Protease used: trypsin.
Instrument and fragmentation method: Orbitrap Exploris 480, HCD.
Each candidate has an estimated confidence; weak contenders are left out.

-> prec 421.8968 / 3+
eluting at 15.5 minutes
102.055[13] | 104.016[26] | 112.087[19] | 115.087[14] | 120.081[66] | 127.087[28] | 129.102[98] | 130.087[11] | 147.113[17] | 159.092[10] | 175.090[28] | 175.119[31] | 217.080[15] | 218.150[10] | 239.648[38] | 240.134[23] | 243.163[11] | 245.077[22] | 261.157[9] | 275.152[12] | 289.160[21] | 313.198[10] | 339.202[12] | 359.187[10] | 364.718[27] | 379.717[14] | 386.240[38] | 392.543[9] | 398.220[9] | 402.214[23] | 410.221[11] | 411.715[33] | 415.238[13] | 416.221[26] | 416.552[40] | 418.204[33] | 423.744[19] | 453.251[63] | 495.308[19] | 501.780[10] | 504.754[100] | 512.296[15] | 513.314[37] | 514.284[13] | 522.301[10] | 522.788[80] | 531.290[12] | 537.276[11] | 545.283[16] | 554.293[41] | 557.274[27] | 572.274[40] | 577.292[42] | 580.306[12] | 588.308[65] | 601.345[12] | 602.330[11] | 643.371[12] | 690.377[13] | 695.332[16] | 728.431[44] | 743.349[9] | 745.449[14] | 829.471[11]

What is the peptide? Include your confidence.
AMRFAIREGGR
Certainty: 99%

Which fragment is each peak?
102.055 imm. E, 112.087 imm. R-NH3, 120.081 imm. F, 175.090 a2, 175.119 y1, 289.160 y3, 359.187 b3, 379.717 y7++, 398.220 y10+++, 416.221 precursor-NH3+++, 418.204 y4, 423.744 b7++, 453.251 y8++, 522.301 y9-H2O++, 522.788 y9-NH3++, 545.283 b10++, 557.274 y5-NH3, 577.292 b5, 588.308 y10-NH3++, 690.377 b6